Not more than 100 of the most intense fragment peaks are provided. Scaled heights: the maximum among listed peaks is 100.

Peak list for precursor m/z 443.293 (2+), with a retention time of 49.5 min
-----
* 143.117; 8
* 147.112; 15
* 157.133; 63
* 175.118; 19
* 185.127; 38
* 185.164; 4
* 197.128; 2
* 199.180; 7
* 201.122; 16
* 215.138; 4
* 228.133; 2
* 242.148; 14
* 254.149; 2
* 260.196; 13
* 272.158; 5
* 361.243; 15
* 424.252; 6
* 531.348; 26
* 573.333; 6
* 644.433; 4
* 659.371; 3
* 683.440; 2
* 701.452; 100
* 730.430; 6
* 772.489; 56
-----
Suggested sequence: LAGLGLTLK, probability 0.99
PTMs: none | Elemental formula: C41H76N10O11 | Calculated mass: 884.5695 Da | Explained intensity: 83% | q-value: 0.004 | Precursor neutral mass: 884.571 Da | Order not fixed by the main ion series: G5-L6
Explained peaks: 701.452 (y7) | 157.133 (a2) | 772.489 (y8) | 185.127 (b2) | 531.348 (y5) | 147.112 (y1) | 361.243 (y3) | 242.148 (b3) | 260.196 (y2) | 272.158 (internal-GLT) | 215.138 (internal-LT) | 644.433 (y6) | 254.149 (internal-GLT-H2O) | 197.128 (internal-LT-H2O) | 683.440 (y7-H2O) | 228.133 (internal-GLG)

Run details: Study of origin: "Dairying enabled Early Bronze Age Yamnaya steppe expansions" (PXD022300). Experimental condition: organism: Homo sapiens; material: dental calculus (ancient). enzyme=trypsin. Spectra from Q Exactive HF.